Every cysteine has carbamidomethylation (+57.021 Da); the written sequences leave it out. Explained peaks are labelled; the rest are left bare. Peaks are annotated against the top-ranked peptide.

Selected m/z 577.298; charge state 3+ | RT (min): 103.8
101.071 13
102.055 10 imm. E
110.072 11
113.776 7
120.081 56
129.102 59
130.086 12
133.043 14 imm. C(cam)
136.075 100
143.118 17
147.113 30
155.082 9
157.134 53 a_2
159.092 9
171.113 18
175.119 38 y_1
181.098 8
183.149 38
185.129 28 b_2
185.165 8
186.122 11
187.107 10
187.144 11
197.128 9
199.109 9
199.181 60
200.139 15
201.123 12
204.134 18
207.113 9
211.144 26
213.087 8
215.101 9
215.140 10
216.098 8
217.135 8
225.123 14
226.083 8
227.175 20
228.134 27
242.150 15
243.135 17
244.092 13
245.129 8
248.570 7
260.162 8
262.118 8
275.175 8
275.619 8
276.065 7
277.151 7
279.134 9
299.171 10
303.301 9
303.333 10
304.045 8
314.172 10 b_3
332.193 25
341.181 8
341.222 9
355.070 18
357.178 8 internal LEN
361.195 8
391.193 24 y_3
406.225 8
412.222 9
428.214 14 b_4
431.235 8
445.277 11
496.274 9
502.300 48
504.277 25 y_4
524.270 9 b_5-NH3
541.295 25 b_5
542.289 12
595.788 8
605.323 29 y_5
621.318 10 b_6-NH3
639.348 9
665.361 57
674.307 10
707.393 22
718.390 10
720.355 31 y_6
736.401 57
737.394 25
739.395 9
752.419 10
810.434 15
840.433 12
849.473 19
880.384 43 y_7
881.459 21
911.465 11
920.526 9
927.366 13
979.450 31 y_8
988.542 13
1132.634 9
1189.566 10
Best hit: ALENLPIVCDTITDR
Match probability: 99%
Modifications: only the fixed ones
Elemental formula: C73H124N20O26S
Theoretical neutral mass: 1728.8716 Da
Explained intensity: 23%
Cleavages seen: 11 of 14
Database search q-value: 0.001
Neutral mass: 1728.872 Da
Cleavage: one end was not made by the enzyme
Residues the ladder does not order: A1-L2, P6-I7, T13-D14

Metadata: The proteins underwent trypsin digestion. Tandem mass spectra were obtained by HCD.